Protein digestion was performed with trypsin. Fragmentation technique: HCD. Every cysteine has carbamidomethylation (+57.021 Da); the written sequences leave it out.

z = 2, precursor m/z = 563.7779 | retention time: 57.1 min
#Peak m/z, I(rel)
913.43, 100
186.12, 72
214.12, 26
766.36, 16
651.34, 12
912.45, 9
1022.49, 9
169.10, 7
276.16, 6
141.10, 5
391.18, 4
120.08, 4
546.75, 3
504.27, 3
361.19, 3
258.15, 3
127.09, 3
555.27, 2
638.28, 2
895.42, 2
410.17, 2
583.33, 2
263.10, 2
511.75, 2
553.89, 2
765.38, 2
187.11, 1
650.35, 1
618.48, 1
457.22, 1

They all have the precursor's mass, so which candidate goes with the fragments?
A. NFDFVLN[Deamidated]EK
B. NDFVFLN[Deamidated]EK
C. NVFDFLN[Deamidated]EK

(C)
Matched b and y ions per candidate: 3 for A, 4 for B and 9 for C.

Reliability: almost certain, 99%
Peak annotations:
* 120.08 = F immonium
* 186.12 = a2
* 214.12 = b2
* 258.15 = y2-H2O
* 263.10 = internal FD
* 276.16 = y2
* 361.19 = b3
* 391.18 = y3
* 410.17 = internal FDF
* 457.22 = y7²⁺
* 504.27 = y4
* 555.27 = prec-NH3²⁺
* 651.34 = y5
* 766.36 = y6
* 895.42 = y7-H2O
* 913.43 = y7